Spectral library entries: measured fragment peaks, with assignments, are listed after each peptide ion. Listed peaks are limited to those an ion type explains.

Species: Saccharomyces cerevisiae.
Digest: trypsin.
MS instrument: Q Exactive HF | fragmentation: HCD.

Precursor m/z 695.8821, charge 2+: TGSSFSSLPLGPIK
120.081 478 imm(F)
129.103 329 y1-H2O
130.087 128 y1-NH3
147.113 221 y1
159.076 306 b2
173.128 197 int. SL-CO
183.113 256 int. SL-H2O
201.123 250 int. SL
228.097 129 b3-H2O
235.109 87 int. SF
315.129 148 b4-H2O
357.253 121 y3
414.272 297 y4
624.408 999 y6
737.493 208 y7
824.529 394 y8
911.558 952 y9
1058.627 392 y10
1145.664 212 y11
Chance of being right: 99%

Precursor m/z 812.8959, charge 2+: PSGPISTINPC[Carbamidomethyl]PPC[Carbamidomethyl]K
127.087 46 int. GP-CO
129.103 179 y1-H2O
130.087 74 y1-NH3
147.113 161 y1
155.082 93 int. GP
157.097 67 a2
183.149 135 int. PI-CO
185.092 72 b2
211.145 45 int. PI
215.139 63 int. TI
224.102 88 b3-H2O
242.114 129 b3
258.091 56 int. PC[Carbamidomethyl]
307.144 48 y2
339.168 86 b4
404.197 150 y3
424.258 189 a5
452.251 204 b5
483.239 86 y4-H2O
501.250 999 y4
521.272 53 b6-H2O
539.285 67 b6
622.325 72 b7-H2O
661.281 83 y5
735.399 65 b8-H2O
753.423 53 b8
758.333 572 y6
867.460 101 b9
872.376 382 y7
985.461 213 y8
1086.507 257 y9
1124.543 77 b11
1173.542 525 y10
1286.633 64 y11
1383.682 62 y12
1440.700 79 y13
1527.745 82 y14
Chance of being right: 99%

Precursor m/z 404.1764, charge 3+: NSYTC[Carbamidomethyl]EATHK
110.072 570 imm(H)
129.103 456 y1-H2O
130.086 299 y1-NH3
133.043 242 imm(C(cam))
136.076 999 imm(Y)
147.113 374 y1
174.088 338 a2
202.084 169 b2
223.108 765 int. SY-CO
233.092 220 int. SY-H2O
234.091 91 int. TC[Carbamidomethyl]-CO
237.123 232 int. YT-CO
239.114 327 int. TH
251.103 135 int. SY
262.086 341 int. TC[Carbamidomethyl]
265.119 122 int. YT
266.161 295 y2-H2O
284.173 498 y2
290.083 116 int. C[Carbamidomethyl]E
310.151 121 int. ATH
364.656 122 y6-NH3^2
367.209 117 y3-H2O
373.169 494 y6^2
385.219 534 y3
414.688 216 y7-H2O^2
423.692 670 y7^2
438.247 153 y4-H2O
439.194 111 int. EATH
456.258 617 y4
496.219 88 y8-H2O^2
567.290 385 y5-H2O
585.300 820 y5
727.316 114 y6-H2O
728.304 107 y6-NH3
745.330 712 y6
828.370 105 y7-H2O
846.379 631 y7
Chance of being right: 99%

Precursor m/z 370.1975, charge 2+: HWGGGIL
110.072 362 imm(H)
132.102 999 y1
159.092 132 imm(W)
244.109 26 int. WG
296.149 340 a2
301.128 25 int. WGG
324.146 598 b2
358.152 135 int. WGGG
363.157 61 b3-H2O
381.168 38 b3
438.189 45 b4
467.216 242 a5
477.200 75 b5-H2O
495.211 810 b5
580.300 514 a6
590.286 54 b6-H2O
608.295 272 b6
Chance of being right: 95%

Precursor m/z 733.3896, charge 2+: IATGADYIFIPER
120.081 101 imm(F)
136.076 150 imm(Y)
157.134 265 a2
175.119 259 y1
185.129 369 b2
230.114 117 int. ATG
244.094 110 int. GAD
301.152 105 int. ATGA
345.140 216 int. TGAD
384.188 181 y3-NH3
401.214 999 y3
514.299 274 y4
661.368 956 y5
674.313 92 b7-H2O
774.453 578 y6
937.513 625 y7
1052.541 625 y8
1123.583 208 y9
1180.603 482 y10
1281.648 474 y11
1352.678 163 y12
Chance of being right: 99%